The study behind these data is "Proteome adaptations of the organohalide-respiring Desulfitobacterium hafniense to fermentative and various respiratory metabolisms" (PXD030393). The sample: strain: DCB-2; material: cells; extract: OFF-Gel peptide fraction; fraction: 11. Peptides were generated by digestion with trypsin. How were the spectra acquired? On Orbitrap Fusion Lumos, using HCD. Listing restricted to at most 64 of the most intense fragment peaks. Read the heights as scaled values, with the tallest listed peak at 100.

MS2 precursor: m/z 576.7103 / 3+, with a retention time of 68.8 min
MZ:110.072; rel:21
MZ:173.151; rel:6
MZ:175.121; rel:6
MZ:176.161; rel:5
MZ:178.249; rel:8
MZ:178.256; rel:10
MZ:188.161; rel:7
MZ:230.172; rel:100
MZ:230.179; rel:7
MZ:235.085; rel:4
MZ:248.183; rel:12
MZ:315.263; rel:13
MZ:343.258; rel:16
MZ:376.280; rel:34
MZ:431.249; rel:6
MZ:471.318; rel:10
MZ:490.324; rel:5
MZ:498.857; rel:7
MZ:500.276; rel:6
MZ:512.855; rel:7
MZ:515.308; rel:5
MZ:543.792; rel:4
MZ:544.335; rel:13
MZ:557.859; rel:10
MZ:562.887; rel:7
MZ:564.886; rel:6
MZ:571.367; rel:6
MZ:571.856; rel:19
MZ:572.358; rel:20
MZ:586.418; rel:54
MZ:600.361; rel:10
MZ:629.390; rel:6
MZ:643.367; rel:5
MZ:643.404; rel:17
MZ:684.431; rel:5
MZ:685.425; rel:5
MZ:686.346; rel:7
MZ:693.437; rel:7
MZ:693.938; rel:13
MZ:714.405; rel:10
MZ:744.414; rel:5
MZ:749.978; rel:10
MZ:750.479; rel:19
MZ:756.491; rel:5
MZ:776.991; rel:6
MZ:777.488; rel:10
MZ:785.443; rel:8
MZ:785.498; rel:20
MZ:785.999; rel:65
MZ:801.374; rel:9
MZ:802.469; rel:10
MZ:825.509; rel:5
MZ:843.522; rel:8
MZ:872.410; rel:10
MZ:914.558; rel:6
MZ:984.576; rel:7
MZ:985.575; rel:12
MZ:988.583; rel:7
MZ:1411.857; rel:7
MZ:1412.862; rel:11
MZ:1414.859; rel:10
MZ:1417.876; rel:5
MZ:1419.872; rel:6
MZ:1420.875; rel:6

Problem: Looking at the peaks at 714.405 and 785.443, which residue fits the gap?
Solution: The gap amounts to 71.038; the matching residue is alanine (A) at residue mass 71.037.

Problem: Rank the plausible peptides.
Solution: [TMT6plex]-LQENAK[TMT6plex]PIK[TMT6plex] - high, 99%

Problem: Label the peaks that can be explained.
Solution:
230.17 → tag ion
315.26 → a1+
343.26 → b1+
376.28 → y1+
471.32 → b2+
564.89 → y6++
571.86 → b6++
572.36 → b6++ isotope
586.42 → y3+
600.36 → b3+
684.43 → y8-H2O++
693.44 → y8++
714.41 → b4+
785.44 → b5+